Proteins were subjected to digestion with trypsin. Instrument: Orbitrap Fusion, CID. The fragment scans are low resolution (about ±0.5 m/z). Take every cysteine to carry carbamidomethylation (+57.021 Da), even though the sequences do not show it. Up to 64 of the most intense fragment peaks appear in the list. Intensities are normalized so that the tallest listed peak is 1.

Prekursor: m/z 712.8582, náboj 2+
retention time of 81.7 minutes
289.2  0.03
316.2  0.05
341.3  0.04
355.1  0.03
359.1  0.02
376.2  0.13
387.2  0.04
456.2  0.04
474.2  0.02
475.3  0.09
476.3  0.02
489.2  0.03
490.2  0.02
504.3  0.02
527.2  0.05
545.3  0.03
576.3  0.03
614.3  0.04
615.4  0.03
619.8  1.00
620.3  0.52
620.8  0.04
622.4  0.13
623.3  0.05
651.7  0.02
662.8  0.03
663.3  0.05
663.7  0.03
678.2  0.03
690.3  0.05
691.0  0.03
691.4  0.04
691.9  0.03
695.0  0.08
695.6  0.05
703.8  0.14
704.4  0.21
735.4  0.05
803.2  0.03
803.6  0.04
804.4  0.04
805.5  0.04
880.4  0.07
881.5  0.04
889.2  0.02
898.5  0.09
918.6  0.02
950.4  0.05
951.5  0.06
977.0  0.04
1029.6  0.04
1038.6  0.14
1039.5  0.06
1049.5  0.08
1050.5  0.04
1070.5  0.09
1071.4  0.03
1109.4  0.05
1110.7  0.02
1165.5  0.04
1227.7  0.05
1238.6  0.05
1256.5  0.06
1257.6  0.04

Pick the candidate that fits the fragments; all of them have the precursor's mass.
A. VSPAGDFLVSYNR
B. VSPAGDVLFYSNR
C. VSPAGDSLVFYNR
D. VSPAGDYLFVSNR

Select D (VSPAGDYLFVSNR). For the b and y ions, the match counts are 9 for A, 10 for B, 9 for C and 16 for D.

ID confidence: 99%
Peak labels: 289.2 (y2), 355.1 (b4), 376.2 (y3), 475.3 (y4), 476.3 (y4 iso1), 527.2 (b6), 619.8 (y11++), 622.4 (y5), 623.3 (y5 iso1), 690.3 (b7), 703.8 (parent-H2O++), 735.4 (y6), 880.4 (y7-H2O), 898.5 (y7), 950.4 (b9), 1049.5 (b10), 1050.5 (b10 iso1), 1070.5 (y9), 1071.4 (y9 iso1), 1238.6 (y11)